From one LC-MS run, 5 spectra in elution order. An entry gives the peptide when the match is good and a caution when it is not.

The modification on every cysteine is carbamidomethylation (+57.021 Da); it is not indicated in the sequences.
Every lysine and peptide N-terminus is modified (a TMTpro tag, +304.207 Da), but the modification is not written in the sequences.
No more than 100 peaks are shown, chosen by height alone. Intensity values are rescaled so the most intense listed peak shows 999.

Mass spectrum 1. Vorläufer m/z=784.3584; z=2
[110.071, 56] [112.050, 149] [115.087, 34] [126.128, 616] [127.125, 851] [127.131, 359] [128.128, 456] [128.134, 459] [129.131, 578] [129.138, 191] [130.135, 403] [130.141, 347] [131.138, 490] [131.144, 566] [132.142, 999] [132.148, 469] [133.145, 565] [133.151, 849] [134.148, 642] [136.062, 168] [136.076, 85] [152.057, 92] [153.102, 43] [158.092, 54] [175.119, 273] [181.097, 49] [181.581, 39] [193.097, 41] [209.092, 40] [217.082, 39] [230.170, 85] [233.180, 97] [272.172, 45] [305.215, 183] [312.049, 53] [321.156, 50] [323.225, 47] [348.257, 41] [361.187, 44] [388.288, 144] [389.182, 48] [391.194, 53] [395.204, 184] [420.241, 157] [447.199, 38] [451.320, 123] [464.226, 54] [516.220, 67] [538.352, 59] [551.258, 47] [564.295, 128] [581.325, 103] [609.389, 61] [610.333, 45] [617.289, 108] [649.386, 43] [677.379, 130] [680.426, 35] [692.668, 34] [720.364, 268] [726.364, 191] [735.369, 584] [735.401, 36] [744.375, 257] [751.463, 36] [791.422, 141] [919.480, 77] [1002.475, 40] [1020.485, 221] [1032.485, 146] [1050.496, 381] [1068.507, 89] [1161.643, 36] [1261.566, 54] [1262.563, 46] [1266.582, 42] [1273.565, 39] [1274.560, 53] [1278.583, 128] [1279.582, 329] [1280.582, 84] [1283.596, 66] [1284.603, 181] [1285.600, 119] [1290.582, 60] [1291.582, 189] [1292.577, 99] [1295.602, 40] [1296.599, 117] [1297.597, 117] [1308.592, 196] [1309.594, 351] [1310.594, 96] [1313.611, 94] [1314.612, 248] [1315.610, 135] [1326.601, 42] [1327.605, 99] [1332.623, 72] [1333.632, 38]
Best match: DGSLNQSS[Phospho]GYR
Reliability: 90%
Alternative assignments: DGSLNQS[Phospho]SGYR - 5%
Bonds covered: 7 of 10
Ion assignments, assuming the first: reporter ion 126.128, reporter ion 127.125, reporter ion 127.131, reporter ion 128.128, reporter ion 128.134, reporter ion 129.131, reporter ion 129.138, reporter ion 130.135, reporter ion 130.141, reporter ion 131.138, reporter ion 131.144, reporter ion 132.142, reporter ion 132.148, reporter ion 133.145, reporter ion 133.151, reporter ion 134.148, imm Y 136.076, y1-NH3 158.092, y1 175.119, tag ion 305.215, y2-NH3 321.156, y3 395.204, b1 420.241, y4-H3PO4 464.226, y5-H3PO4 551.258, b3 564.295, a4 649.386, b4 677.379, precursor-H3PO4^2 735.369, b5 791.422, b6 919.480, y10-H3PO4 1050.496

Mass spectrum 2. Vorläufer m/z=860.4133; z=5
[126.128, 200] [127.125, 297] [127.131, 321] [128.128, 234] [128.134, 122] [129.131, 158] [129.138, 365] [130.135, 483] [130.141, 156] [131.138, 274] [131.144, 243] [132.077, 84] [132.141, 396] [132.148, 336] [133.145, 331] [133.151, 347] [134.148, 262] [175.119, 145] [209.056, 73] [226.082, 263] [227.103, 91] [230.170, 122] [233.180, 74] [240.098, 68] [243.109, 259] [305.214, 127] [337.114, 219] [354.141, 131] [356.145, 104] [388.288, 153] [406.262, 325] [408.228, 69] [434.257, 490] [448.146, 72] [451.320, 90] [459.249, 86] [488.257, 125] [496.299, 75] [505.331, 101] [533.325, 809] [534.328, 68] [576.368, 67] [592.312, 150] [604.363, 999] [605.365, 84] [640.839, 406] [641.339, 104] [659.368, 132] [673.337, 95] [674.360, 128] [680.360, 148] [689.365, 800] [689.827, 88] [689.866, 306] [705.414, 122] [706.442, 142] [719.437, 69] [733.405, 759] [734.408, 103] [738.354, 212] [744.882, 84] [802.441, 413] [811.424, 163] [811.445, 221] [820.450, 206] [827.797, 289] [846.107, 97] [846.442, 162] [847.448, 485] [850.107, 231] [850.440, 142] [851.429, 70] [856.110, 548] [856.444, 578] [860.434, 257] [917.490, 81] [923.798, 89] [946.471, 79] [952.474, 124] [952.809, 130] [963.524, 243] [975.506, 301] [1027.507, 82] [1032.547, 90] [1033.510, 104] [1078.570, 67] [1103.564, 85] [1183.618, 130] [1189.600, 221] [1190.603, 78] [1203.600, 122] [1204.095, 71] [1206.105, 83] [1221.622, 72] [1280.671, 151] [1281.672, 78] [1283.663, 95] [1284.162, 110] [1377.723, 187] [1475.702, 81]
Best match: EVAENQQNQSSDPEEEKGSQPPPAAESQS[Phospho]SLRR
Reliability: 35%
Alternative assignments: EVAENQQNQSSDPEEEKGSQPPPAAESQSS[Phospho]LRR - 30%; EVAENQQNQSSDPEEEKGSQPPPAAES[Phospho]QSSLRR - 25%
Ion assignments, assuming the first: reporter ion 126.128, reporter ion 127.125, reporter ion 127.131, reporter ion 128.128, reporter ion 128.134, reporter ion 129.131, reporter ion 129.138, reporter ion 130.135, reporter ion 130.141, reporter ion 131.138, reporter ion 131.144, reporter ion 132.141, reporter ion 132.148, reporter ion 133.145, reporter ion 133.151, reporter ion 134.148, y1 175.119, internal PE 227.103, internal NQ 243.109, tag ion 305.214, internal PEE 356.145, a1 406.262, y7-H3PO4^2 408.228, b1 434.257, a2 505.331, b2 533.325, b2+i 534.328, a3 576.368, y11-H3PO4^2 592.312, b3 604.363, b3+i 605.365, y12-H3PO4^2 640.839, y12-H3PO4^2+i 641.339, y13-H3PO4^2 689.365, y12^2 689.827, y13-H3PO4^2+i 689.866, a4 705.414, b4 733.405, b4+i 734.408, y13^2 738.354, b5 847.448, internal PEEEK 917.490, b6 975.506, b7 1103.564, y11-H3PO4 1183.618, y12-H3PO4 1280.671, y12-H3PO4+i 1281.672, y21-H3PO4^2 1283.663, y21-H3PO4^2+i 1284.162, y13-H3PO4 1377.723, y13 1475.702

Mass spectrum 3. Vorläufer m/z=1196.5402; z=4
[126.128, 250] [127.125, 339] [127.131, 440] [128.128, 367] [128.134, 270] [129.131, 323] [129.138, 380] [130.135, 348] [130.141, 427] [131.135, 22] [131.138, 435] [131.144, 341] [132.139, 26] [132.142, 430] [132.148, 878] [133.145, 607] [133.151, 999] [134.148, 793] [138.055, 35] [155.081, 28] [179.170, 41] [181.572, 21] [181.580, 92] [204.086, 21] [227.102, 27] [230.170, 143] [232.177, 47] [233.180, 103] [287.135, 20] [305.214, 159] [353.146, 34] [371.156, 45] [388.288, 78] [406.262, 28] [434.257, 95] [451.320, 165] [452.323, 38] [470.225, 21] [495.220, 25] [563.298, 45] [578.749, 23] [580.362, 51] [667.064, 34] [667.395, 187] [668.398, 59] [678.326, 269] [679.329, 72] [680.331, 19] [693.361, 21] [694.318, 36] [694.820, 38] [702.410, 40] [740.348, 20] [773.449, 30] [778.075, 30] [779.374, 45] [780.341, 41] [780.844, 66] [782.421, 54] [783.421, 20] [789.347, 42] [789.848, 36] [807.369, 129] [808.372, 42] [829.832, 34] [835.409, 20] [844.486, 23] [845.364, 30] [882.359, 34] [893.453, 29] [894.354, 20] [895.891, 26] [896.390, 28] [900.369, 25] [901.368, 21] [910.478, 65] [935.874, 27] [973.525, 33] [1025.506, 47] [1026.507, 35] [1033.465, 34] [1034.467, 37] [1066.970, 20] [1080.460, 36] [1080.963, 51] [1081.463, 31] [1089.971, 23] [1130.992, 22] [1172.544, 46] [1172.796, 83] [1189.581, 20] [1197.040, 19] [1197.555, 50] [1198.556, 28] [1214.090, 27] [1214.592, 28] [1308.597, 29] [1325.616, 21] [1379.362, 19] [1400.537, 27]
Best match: EEDEPEERS[Phospho]GDETPGSEVPGDKAAEEQGDDQDSEK
Reliability: 80%
Alternative assignments: EEDEPEERSGDET[Phospho]PGSEVPGDKAAEEQGDDQDSEK - 15%
Ion assignments, assuming the first: reporter ion 126.128, reporter ion 127.125, reporter ion 127.131, reporter ion 128.128, reporter ion 128.134, reporter ion 129.131, reporter ion 129.138, reporter ion 130.135, reporter ion 130.141, reporter ion 131.135, reporter ion 131.138, reporter ion 131.144, reporter ion 132.139, reporter ion 132.142, reporter ion 132.148, reporter ion 133.145, reporter ion 133.151, reporter ion 134.148, tag ion 305.214, internal PGSE 371.156, a1 406.262, b1 434.257, y1 451.320, y1+i 452.323, internal PGSEV 470.225, b2 563.298, y2 580.362, y3 667.395, y3+i 668.398, b3 678.326, b3+i 679.329, b3+2i 680.331, b9-H3PO4^2 694.318, b9-H3PO4^2+i 694.820, internal PGDK 702.410, internal PGDKA 773.449, a4 779.374, b11-H3PO4^2 780.341, b11-H3PO4^2+i 780.844, y4 782.421, y4+i 783.421, b4 807.369, b4+i 808.372, internal PGDKAA 844.486, y5-NH3 893.453, y5 910.478, y6 1025.506, y6+i 1026.507, b6 1033.465, b6+i 1034.467, b17-H3PO4^2 1080.460, b17-H3PO4^2+i 1080.963, b17-H3PO4^2+2i 1081.463, y17^2 1214.090, y17^2+i 1214.592, y9-NH3 1308.597, y9 1325.616

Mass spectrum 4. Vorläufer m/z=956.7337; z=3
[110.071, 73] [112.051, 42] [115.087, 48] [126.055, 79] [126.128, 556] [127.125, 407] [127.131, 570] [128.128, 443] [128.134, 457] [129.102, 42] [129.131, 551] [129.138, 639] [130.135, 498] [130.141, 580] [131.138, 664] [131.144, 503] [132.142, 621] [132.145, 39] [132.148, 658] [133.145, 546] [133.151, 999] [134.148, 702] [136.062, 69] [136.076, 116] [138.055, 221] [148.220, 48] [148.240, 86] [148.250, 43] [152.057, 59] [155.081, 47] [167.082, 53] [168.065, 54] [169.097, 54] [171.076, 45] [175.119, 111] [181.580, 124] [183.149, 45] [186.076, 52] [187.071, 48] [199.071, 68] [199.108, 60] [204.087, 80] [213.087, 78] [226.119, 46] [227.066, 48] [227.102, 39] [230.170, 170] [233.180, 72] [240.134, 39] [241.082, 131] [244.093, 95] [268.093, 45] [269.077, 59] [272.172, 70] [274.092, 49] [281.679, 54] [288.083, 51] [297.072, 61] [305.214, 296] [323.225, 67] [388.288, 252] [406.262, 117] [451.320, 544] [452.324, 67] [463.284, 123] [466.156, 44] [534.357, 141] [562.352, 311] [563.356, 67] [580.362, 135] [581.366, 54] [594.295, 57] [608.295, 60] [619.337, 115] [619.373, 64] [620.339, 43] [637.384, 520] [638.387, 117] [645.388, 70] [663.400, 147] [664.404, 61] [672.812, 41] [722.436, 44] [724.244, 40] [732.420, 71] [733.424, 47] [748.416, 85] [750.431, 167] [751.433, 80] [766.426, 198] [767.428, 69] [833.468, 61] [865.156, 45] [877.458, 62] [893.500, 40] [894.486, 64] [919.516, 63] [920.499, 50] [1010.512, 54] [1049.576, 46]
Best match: TGVTSTS[Phospho]DS[Phospho]EEEGDDQEGEK
Reliability: 45%
Alternative assignments: TGVTST[Phospho]SDS[Phospho]EEEGDDQEGEK - 45%; TGVTST[Phospho]S[Phospho]DSEEEGDDQEGEK - 5%
Ion assignments, assuming the first: reporter ion 126.128, reporter ion 127.125, reporter ion 127.131, reporter ion 128.128, reporter ion 128.134, reporter ion 129.131, reporter ion 129.138, reporter ion 130.135, reporter ion 130.141, reporter ion 131.138, reporter ion 131.144, reporter ion 132.142, reporter ion 132.145, reporter ion 132.148, reporter ion 133.145, reporter ion 133.151, reporter ion 134.148, y2-H2O^2 281.679, internal GDD 288.083, tag ion 305.214, b1 406.262, y1 451.320, y1+i 452.324, b2 463.284, a3 534.357, b3 562.352, b3+i 563.356, y2 580.362, y2+i 581.366, y3-H2O 619.373, y3 637.384, y3+i 638.387, b4-H2O 645.388, b4 663.400, b4+i 664.404, a5 722.436, b5-H2O 732.420, b5-H2O+i 733.424, y4-H2O 748.416, b5 750.431, b5+i 751.433, y4 766.426, y4+i 767.428, b6-H2O 833.468, y5-NH3 877.458, y5 894.486, b7-H3PO4 920.499

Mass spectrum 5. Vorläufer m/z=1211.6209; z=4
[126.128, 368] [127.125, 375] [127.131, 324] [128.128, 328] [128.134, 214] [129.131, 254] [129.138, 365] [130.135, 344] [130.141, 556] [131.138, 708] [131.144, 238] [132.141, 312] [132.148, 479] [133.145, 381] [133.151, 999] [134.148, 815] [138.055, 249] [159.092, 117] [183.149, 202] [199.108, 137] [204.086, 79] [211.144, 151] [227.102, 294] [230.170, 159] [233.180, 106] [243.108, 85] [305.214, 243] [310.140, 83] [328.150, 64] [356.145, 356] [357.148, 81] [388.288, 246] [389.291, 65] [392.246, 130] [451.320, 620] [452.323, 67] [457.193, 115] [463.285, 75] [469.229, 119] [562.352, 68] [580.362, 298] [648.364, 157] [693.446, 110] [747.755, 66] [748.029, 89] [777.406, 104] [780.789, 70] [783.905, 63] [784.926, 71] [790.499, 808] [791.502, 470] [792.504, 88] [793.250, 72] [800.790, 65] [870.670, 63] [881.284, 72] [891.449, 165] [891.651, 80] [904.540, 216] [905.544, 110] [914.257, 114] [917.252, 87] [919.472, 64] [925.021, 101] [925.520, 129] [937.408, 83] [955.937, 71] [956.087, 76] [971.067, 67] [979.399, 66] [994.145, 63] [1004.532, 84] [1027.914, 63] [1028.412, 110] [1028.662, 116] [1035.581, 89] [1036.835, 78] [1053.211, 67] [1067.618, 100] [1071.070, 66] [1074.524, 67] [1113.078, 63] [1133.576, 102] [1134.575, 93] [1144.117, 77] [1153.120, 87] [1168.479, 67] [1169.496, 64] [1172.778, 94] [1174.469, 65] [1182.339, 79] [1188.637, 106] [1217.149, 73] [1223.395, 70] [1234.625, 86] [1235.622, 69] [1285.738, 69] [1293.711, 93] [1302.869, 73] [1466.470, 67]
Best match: SAGQENLETLKS[Phospho]PETQAPLWTPEEINQGAMNPLEK
Reliability: 80%
Alternative assignments: something else - 20%
Ion assignments: reporter ion 126.128, reporter ion 127.125, reporter ion 127.131, reporter ion 128.128, reporter ion 128.134, reporter ion 129.131, reporter ion 129.138, reporter ion 130.135, reporter ion 130.141, reporter ion 131.138, reporter ion 131.144, reporter ion 132.141, reporter ion 132.148, reporter ion 133.145, reporter ion 133.151, reporter ion 134.148, imm W 159.092, tag ion 305.214, internal PET-H2O 310.140, internal PET 328.150, internal PEE 356.145, internal PEE+i 357.148, b1 392.246, y1 451.320, y1+i 452.323, internal TPEE 457.193, b2 463.285, internal PEEI 469.229, y2-H2O 562.352, y2 580.362, b4 648.364, y3 693.446, b5 777.406, y4 790.499, y4+i 791.502, y4+2i 792.504, b6 891.449, y5 904.540, y5+i 905.544, b12-H3PO4^2 925.021, b12-H3PO4^2+i 925.520, b7 1004.532, y6 1035.581, b8 1133.576, b8+i 1134.575, b9 1234.625, b9+i 1235.622

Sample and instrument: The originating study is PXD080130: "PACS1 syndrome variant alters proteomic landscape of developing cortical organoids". Sample from Homo sapiens. Sample conditions: material: cortical organoids. The proteins were cleaved with trypsin. MS/MS on Orbitrap Fusion Lumos, fragmentation by HCD.